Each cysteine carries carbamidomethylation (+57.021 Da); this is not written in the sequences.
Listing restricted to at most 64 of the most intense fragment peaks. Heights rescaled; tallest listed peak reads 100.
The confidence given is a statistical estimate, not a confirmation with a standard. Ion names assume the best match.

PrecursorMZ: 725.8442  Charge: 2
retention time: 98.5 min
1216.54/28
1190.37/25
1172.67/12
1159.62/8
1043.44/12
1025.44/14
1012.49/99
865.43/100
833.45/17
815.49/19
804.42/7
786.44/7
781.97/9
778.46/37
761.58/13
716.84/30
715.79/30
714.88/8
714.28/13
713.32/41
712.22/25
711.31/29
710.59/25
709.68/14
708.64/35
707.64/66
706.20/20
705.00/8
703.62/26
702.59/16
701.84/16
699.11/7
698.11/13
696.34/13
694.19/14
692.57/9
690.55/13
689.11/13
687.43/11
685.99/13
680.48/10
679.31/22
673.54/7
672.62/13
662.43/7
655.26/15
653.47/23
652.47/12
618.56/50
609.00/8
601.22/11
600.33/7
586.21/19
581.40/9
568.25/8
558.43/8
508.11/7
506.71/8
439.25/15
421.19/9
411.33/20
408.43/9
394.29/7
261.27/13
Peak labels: y2 +NK (261.27), y3 +F (408.43), y5 +PL (618.56), y6 +C (778.46), y7 +S (865.43), y8 +F (1012.49), y8++ (506.71), y9 +F (1159.62), y10 +G (1216.54), y10++ (609.00), y11++ +S (652.47), b4 (439.25), b5 +F (586.21), b7 +SC (833.45), b9 +PL (1043.44), b10 +F (1190.37), y5-H2O (600.33), b4-H2O (421.19), b5-H2O (568.25), b6-H2O (655.26), b9-H2O (1025.44), b10-H2O (1172.67), a4 (411.33), precursor-H2O++ (716.84)
Best match: FSGFFSCPLFNK (confident, 99%)
Mods: only the fixed ones
Chemical formula: C70H95N15O17S
Calculated monoisotopic mass: 1449.6751 Da
Precursor error: -0.9 ppm
Explained intensity: 47%
Bonds covered: 9 of 11
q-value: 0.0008
Species: Saccharomyces cerevisiae
Order not fixed by the main ion series: P8-L9, N11-K12

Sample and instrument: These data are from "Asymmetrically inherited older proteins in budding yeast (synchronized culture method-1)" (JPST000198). The sample derives from Saccharomyces cerevisiae. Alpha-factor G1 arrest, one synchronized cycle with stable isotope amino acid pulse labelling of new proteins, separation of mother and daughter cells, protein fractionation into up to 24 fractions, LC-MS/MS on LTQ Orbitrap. Sample details: material: mother cells; treatment: alpha-factor synchronization; time: one cell cycle after G1 release; fraction: fraction 22. Peptides were generated by digestion with trypsin. The spectra were recorded on LTQ Orbitrap. Low-resolution MS/MS; allow 0.5 m/z on fragment masses.